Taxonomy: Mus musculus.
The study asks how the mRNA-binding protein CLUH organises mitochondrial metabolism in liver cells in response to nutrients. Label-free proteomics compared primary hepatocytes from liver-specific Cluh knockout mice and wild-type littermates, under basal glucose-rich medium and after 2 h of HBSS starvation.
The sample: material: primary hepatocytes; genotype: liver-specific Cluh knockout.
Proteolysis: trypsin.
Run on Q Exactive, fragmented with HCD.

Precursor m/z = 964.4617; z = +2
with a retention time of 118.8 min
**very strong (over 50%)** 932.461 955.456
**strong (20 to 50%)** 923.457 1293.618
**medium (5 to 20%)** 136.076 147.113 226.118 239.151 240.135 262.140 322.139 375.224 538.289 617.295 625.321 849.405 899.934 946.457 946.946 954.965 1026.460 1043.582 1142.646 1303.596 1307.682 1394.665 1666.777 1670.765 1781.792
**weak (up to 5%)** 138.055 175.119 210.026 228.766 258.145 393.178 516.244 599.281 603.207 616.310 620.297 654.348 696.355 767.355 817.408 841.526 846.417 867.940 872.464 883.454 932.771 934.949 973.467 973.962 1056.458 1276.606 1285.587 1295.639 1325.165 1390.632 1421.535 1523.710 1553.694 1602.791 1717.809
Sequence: ETM[+15.9949]QDLNDRLASYLDK
Probability: 99%
PTMs: oxidation on M3 | Elemental formula: C80H130N22O31S | Theoretical neutral mass: 1926.8993 Da | Explained intensity: 56% | Backbone bonds with an ion: 9 of 15 | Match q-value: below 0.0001 | Taxon: Mus musculus
Peak labels: y(1) = 147.113 | y(2) = 262.140 | y(3) = 375.224 | y(4) = 538.289 | y(5) = 625.321 | y(6) = 696.355 | y(11) 2+ = 654.348 | y(14) 2+ = 849.405 | y(15) 2+ = 899.934 | b(11) = 1303.596 | b(12) = 1390.632 | b(13) = 1553.694 | b(14) = 1666.777 | b(15) = 1781.792 | y(14)-CH4SO 2+ = 817.408 | y(15)-CH4SO 2+ = 867.940 | b(5)-H2O = 603.207 | b(11)-H2O = 1285.587 | b(15)-CH4SO = 1717.809 | p-CH4SO 2+ = 932.461 | p-H2O 2+ = 955.456 | int. ASY = 322.139 | immonium Y = 136.076